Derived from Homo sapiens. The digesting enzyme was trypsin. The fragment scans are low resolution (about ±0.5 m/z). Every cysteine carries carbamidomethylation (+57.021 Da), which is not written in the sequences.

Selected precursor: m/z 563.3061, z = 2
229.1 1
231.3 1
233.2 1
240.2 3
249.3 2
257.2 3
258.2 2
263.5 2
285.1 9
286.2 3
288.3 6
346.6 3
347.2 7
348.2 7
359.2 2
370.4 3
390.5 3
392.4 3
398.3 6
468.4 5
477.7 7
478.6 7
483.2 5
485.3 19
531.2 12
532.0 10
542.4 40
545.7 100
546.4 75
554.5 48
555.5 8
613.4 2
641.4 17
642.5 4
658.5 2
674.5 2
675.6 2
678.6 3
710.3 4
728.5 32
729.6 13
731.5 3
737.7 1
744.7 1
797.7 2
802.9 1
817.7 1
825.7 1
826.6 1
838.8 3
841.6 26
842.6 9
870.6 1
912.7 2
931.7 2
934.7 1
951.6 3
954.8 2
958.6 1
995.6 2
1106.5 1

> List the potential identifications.
1) GNILSYW(+3.99)IR: 0.90

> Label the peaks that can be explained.
257.2 = a3; 285.1 = b3; 288.3 = y2; 398.3 = b4; 468.4 = b5-NH3; 485.3 = b5; 554.5 = precursor-H2O 2+; 641.4 = y4; 642.5 = y4 isotope; 710.3 = y5-H2O; 728.5 = y5; 729.6 = y5 isotope; 841.6 = y6; 842.6 = y6 isotope; 951.6 = b8; 954.8 = y7

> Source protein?
Transmembrane protein 126A (TMEM126A, Q9H061), residues 142 to 150.

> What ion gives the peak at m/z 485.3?
m/z 485.3 is assigned as b5, that is, the first 5 residues (GNILS), charge 1+.

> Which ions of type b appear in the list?
b3, b4, b5 and b8.